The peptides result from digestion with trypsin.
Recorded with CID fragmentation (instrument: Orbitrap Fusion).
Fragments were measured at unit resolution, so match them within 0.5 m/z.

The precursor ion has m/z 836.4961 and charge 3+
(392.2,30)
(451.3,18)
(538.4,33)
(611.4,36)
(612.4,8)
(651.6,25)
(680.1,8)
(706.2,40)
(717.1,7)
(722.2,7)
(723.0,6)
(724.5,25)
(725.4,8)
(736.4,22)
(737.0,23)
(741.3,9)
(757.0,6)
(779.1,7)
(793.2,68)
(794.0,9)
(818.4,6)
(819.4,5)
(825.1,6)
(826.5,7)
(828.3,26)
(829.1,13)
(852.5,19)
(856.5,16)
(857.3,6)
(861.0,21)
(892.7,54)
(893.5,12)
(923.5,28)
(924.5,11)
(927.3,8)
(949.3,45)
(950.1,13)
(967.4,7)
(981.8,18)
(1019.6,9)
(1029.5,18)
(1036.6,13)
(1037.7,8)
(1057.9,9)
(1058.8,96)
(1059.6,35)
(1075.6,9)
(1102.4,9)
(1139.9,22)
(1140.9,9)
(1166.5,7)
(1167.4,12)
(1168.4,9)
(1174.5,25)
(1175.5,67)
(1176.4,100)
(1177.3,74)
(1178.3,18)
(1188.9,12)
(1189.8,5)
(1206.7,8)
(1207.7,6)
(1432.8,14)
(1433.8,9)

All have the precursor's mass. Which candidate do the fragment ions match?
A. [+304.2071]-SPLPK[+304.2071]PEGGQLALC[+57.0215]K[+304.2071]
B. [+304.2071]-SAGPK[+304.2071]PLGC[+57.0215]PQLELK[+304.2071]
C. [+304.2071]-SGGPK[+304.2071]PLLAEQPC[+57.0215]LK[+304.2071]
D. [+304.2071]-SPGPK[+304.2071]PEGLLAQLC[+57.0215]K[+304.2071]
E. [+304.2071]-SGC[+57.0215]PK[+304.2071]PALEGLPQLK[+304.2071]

(D)
Series b and y, matched ions: 11 for A, 4 for B, 9 for C, 22 for D and 6 for E.

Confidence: 0.99
Annotation: 451.3 y1+, 611.4 y2+, 724.5 y3+, 852.5 y4+, 923.5 y5+, 1036.6 y6+, 1206.7 y8+, 1432.8 y10+, 717.1 y10++, 981.8 y12++, 1058.8 y14++, 706.2 y14+++, 392.2 b1+, 1075.6 b5+, 538.4 b5++, 651.6 b7++, 680.1 b8++, 736.4 b9++, 793.2 b10++, 828.3 b11++, 892.7 b12++, 949.3 b13++, 1029.5 b14++, 1019.6 y6-NH3+, 612.4 y2+ 13C, 725.4 y3+ 13C, 924.5 y5+ 13C, 1037.7 y6+ 13C, 1207.7 y8+ 13C, 1433.8 y10+ 13C